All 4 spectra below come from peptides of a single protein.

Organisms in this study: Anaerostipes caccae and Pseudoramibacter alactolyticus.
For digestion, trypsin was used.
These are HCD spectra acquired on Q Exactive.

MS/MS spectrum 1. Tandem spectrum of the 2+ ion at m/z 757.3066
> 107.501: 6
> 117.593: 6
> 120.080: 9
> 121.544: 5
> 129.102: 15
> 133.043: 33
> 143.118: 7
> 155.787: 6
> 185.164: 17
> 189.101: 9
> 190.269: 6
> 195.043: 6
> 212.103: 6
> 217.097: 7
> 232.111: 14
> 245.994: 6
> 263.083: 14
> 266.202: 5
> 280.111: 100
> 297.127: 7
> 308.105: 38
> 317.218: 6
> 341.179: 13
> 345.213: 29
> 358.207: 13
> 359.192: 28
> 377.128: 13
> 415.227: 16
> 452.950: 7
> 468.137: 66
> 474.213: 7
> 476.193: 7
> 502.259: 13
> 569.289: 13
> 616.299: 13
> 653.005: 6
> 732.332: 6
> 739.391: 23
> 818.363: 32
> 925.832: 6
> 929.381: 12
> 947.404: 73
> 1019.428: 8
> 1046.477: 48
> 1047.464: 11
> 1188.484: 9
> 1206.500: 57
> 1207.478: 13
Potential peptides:
#1 C(+57.02)FC(+57.02)VESDNSGPNK (very strong)
Identified fragments:
358.207 y3
415.227 y4
502.259 y5
616.299 y6
818.363 y8
947.404 y9
474.213 y9(2+)
1046.477 y10
1206.500 y11
308.105 b2
468.137 b3
129.102 y1-H2O
341.179 y3-NH3
929.381 y9-H2O
1188.484 y11-H2O
133.043 a1
280.111 a2
212.103 PN internal
120.080 Imm-F

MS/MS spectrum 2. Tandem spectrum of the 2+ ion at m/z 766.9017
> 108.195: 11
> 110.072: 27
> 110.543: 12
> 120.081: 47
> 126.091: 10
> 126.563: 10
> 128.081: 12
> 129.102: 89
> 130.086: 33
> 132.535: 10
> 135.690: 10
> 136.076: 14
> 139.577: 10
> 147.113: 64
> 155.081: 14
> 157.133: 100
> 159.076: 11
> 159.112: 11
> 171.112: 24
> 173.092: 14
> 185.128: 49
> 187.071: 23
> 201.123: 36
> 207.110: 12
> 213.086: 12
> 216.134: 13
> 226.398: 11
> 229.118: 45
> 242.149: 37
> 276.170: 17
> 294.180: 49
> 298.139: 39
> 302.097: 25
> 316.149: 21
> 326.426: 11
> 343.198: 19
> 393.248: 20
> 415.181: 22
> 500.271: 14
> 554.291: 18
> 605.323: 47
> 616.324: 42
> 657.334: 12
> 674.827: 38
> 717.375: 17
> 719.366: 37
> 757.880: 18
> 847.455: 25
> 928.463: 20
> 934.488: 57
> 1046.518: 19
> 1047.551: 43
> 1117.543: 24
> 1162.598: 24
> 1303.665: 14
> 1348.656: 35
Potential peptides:
#1 ALGEDISKNPDVFK (very strong)
Identified fragments:
147.113 y1
294.180 y2
393.248 y3
605.323 y5
719.366 y6
847.455 y7
934.488 y8
1162.598 y10
1348.656 y12
674.827 y12(2+)
185.128 b2
242.149 b3
928.463 b9
129.102 y1-H2O
130.086 y1-NH3
276.170 y2-H2O
157.133 a2
757.880 precursor-H2O(2+)
159.076 GE-CO internal
171.112 LG internal
187.071 GE internal
201.123 IS internal
213.086 PD internal
216.134 SK internal
229.118 DI internal
298.139 DIS-H2O internal
302.097 GED internal
316.149 DIS internal
415.181 LGED internal
120.081 Imm-F

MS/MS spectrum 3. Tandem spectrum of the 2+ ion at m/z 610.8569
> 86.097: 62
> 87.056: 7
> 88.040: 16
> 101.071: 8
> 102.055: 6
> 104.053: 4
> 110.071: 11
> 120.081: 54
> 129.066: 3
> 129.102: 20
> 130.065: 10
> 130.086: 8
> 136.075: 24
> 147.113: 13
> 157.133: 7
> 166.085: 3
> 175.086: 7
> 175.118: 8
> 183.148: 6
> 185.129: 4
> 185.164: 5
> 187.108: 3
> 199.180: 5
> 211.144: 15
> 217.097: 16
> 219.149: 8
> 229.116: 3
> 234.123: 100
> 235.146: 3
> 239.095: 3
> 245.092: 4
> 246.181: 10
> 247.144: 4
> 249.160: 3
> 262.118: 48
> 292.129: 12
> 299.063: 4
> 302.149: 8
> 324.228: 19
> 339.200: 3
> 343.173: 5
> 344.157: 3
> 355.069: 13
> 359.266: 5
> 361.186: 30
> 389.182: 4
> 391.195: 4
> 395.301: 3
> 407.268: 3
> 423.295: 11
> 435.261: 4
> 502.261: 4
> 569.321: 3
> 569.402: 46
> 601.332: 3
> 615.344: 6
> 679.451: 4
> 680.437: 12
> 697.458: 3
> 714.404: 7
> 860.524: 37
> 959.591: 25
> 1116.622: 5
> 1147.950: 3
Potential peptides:
#1 NFVYQPLIVK (very strong)
Identified fragments:
147.113 y1
246.181 y2
359.266 y3
569.402 y5
697.458 y6
860.524 y7
959.591 y8
262.118 b2
361.186 b3
129.102 y1-H2O
130.086 y1-NH3
680.437 y6-NH3
245.092 b2-NH3
343.173 b3-H2O
344.157 b3-NH3
87.056 a1
234.123 a2
183.148 PL-CO internal
211.144 PL internal
219.149 FV-CO internal
247.144 FV internal
292.129 YQ internal
324.228 PLI internal
339.200 QPL internal
389.182 YQP internal
391.195 VYQ internal
423.295 PLIV internal
86.097 Imm-L/I
101.071 Imm-Q
120.081 Imm-F
136.075 Imm-Y

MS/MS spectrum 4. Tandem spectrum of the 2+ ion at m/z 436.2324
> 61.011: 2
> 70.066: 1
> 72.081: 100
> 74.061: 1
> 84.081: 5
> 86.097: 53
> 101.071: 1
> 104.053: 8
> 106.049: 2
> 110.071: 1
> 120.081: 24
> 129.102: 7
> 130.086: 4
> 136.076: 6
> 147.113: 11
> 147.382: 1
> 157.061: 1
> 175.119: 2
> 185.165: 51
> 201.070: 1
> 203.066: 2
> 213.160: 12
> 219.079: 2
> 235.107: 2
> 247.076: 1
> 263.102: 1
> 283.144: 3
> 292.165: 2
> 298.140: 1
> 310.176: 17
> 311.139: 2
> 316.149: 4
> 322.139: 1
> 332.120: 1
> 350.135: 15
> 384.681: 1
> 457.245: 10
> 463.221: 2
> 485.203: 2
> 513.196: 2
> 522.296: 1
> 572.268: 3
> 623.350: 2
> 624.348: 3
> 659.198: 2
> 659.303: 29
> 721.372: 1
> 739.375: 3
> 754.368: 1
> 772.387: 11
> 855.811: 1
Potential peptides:
#1 VLSDFYK (very strong)
Identified fragments:
147.113 y1
310.176 y2
457.245 y3
572.268 y4
659.303 y5
772.387 y6
213.160 b2
129.102 y1-H2O
130.086 y1-NH3
292.165 y2-H2O
185.165 a2
203.066 SD internal
235.107 DF-CO internal
263.102 DF internal
283.144 FY-CO internal
298.140 LSD-H2O internal
311.139 FY internal
316.149 LSD internal
350.135 SDF internal
463.221 LSDF internal
513.196 SDFY internal
72.081 Imm-V
84.081 Imm-K-NH3
86.097 Imm-L/I
120.081 Imm-F
136.076 Imm-Y

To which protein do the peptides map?
Cna protein B-type domain protein (HMP0721_0591, E6MF08, Pseudoramibacter alactolyticus).

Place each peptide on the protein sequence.
CFCVESDNSGPNK (58-70), ALGEDISKNPDVFK (71-84), VLSDFYK (113-119), NFVYQPLIVK (230-239).

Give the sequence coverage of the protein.
The peptides include 44 of the 409 residues of the protein (11%).